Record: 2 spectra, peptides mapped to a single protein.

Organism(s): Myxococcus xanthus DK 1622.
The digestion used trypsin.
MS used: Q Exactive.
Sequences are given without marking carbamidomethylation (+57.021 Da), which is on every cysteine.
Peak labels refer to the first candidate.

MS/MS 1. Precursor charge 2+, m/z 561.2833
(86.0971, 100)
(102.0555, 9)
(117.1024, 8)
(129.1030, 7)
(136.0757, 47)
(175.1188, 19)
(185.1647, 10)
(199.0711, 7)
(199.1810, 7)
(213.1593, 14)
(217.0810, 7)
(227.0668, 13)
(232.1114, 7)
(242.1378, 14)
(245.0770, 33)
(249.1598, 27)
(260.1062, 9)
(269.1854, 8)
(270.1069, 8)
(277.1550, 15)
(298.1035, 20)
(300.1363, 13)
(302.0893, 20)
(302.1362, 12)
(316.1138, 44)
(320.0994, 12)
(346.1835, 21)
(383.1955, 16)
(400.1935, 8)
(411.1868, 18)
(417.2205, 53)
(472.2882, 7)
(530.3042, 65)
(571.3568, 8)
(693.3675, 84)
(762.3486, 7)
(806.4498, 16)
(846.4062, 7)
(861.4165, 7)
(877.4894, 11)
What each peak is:
86.0971: L/I immonium
102.0555: a1
136.0757: Y immonium
175.1188: y1
217.0810: a2
227.0668: b2-H2O
245.0770: b2
249.1598: int LY-CO
277.1550: int LY
298.1035: b3-H2O
316.1138: b3
346.1835: y3
400.1935: y4-NH3
411.1868: b4-H2O
417.2205: y4
530.3042: y5
693.3675: y6
806.4498: y7
877.4894: y8
Possible peptides:
- EDALYIAGNR - 0.99

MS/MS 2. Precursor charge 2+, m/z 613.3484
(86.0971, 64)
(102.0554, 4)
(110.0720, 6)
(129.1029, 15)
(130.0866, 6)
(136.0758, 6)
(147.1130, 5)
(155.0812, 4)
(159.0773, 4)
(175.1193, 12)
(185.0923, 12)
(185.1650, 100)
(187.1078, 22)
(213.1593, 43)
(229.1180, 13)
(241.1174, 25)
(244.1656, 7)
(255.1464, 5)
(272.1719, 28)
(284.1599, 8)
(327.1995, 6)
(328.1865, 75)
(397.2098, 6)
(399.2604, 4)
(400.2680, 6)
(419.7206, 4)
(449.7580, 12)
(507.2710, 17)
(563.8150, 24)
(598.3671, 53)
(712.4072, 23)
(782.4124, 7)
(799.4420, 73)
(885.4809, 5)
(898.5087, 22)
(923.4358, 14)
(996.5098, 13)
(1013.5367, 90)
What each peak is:
86.0971: L/I immonium
175.1193: y1
185.1650: a2
187.1078: int VS
213.1593: b2
229.1180: int LD
255.1464: y2-NH3
272.1719: y2
327.1995: int PTK
328.1865: b3
400.2680: y3
449.7580: y8++
507.2710: y9++
563.8150: y10++
598.3671: y5
712.4072: y6
782.4124: y7-NH3
799.4420: y7
898.5087: y8
996.5098: y9-NH3
1013.5367: y9
Possible peptides:
- VLDVSNPTKPR - 0.99

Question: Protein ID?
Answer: Lipoprotein (MXAN_5293, Q1D1M8).

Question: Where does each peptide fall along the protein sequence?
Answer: EDALYIAGNR (305-314), VLDVSNPTKPR (502-512).

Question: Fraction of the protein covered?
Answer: The peptides include 21 of the 561 residues of the protein (4%).